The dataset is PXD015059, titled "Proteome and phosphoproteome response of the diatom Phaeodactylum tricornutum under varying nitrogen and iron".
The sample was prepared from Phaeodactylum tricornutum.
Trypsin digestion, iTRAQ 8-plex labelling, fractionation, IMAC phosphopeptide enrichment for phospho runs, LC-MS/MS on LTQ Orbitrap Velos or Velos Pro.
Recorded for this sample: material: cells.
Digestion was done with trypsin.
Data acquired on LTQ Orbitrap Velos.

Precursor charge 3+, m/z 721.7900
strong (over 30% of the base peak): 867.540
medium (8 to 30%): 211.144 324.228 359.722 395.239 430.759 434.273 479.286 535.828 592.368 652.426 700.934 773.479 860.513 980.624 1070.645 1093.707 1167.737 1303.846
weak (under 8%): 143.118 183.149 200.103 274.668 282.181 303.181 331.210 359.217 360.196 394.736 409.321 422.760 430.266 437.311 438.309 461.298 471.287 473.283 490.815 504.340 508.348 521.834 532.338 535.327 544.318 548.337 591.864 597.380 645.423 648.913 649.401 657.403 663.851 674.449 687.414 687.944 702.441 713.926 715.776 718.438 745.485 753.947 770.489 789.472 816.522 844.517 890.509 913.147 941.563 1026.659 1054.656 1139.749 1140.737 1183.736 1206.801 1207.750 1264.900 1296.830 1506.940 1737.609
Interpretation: unidentified
Precursor neutral mass: 2162.348 Da